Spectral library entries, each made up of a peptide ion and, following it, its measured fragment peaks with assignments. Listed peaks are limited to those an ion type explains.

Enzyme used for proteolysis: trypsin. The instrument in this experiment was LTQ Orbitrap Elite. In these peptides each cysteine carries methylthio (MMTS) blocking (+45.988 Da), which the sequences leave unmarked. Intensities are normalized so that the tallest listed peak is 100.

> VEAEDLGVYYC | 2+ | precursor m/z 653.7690
136.075 100 immonium Y
168.014 9 y(1)
229.118 9 b(2)
299.139 22 int YY-CO
316.113 3 int AED
327.134 13 int YY
331.078 34 y(2)
385.209 5 int DLGV
429.197 4 b(4)
494.144 3 y(3)
544.223 5 b(5)
696.323 4 b(7)-H2O
795.394 4 b(8)-H2O
813.401 22 b(8)
976.462 6 b(9)
1139.524 5 b(10)
Conf.: almost certain

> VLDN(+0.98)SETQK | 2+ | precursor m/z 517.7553
101.071 2 immonium Q
129.102 12 y(1)-H2O
147.113 10 y(1)
185.165 90 a(2)
199.072 1 int SE-H2O
213.160 27 b(2)
217.081 3 int SE
229.119 4 int LD
258.145 3 y(2)-NH3
275.171 7 y(2)
328.185 3 b(3)
376.219 10 y(3)
447.136 3 int DN(+0.98)SE
592.295 13 y(5)
707.319 16 y(6)
804.335 6 y(7)-H2O
822.348 100 y(7)
935.431 36 y(8)
Conf.: almost certain

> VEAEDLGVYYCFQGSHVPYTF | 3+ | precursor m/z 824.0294
120.080 72 immonium F
136.075 92 immonium Y
166.086 100 y(1)
229.118 73 b(2)
233.128 16 int PY-CO
249.123 13 y(2)-H2O
261.123 21 int PY
267.134 99 y(2)
282.120 13 int GSH
300.156 29 b(3)
316.116 27 int AED
362.171 20 int PYT
381.188 32 int GSHV
429.197 20 b(4)
509.244 37 y(4)-H2O
527.253 38 y(4)
544.226 29 b(5)
714.333 48 b(7)
813.402 56 b(8)
907.436 22 y(8)
976.465 34 b(9)
1017.478 13 y(9)-H2O
1182.558 15 y(10)
1331.558 18 y(11)
Conf.: almost certain